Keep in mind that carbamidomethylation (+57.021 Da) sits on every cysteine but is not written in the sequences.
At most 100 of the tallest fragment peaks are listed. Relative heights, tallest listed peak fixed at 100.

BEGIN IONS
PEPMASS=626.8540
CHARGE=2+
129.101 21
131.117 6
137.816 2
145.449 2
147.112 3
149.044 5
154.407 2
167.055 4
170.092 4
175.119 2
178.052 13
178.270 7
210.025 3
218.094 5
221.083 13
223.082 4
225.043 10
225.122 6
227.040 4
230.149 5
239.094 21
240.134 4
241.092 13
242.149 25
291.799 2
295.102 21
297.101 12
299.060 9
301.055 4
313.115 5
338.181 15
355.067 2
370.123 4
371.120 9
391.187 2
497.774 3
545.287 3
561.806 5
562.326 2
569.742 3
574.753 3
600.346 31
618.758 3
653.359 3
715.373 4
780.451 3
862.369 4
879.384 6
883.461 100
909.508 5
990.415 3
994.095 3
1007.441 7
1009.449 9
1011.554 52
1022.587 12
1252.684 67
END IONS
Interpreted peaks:
175.119 y1
225.122 b2-NH3
242.149 b2
600.346 y6
653.359 b6
715.373 y7
883.461 y9
1011.554 y10
Candidates, best first: {"LQKPADPVAASR": "fairly high"}
Modifications: none
Precursor error: -0.1 ppm
Cleavages seen: 5 of 11
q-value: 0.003
Species: Mus musculus
Observed mass: 1251.693 Da

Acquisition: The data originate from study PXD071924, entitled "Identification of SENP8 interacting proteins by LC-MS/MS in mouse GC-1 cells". The sample was obtained from Mus musculus. Sample conditions: strain: GC-1 spermatogonial cell line; material: cell lysate; genotype: Flag-SENP8 overexpression; extract: anti-Flag immunoprecipitation, in-gel digest. The proteins underwent trypsin digestion. Analysis was carried out on Orbitrap Fusion Lumos. These are deconvoluted peaks, so an ion of higher charge, the precursor included, can appear at its 1+ m/z.